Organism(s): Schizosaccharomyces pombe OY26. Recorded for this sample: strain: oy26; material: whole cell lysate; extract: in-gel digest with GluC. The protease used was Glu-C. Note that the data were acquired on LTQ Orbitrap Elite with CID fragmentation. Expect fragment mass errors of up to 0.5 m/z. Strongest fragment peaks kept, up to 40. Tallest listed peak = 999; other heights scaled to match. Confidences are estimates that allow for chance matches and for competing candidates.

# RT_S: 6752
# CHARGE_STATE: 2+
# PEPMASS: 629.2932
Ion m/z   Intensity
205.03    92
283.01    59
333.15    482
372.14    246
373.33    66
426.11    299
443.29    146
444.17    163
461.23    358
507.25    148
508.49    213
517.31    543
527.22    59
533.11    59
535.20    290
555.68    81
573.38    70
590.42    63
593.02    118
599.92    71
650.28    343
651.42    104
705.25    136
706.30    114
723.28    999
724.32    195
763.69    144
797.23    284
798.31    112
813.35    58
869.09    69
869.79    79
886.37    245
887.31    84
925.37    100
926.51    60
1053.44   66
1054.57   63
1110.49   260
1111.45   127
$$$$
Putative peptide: (pyro)-QIFYDFQKGE (secure, 99%)
Modified residues: cyclisation to pyroglutamate on the N-terminus | Precursor error: +0.4 ppm | Cleavages seen: 7 of 9 | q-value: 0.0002 | Neutral mass: 1256.572 Da
Identified fragments:
mz,ion
723.28,y6
517.31,y8++ or b4-H2O
333.15,y3
461.23,y4
650.28,b5
535.20,b4
797.23,b6
1110.49,b9
372.14,b3
886.37,y7
724.32,y6 isotope
444.17,y4-NH3 or y7++
507.25,a4
443.29,y4-H2O
705.25,y6-H2O
1111.45,b9 isotope
798.31,b6 isotope
651.42,b5 isotope
925.37,b7
205.03,y2
887.31,y7 isotope
1053.44,b8
373.33,b3 isotope
926.51,b7 isotope
527.22,b8++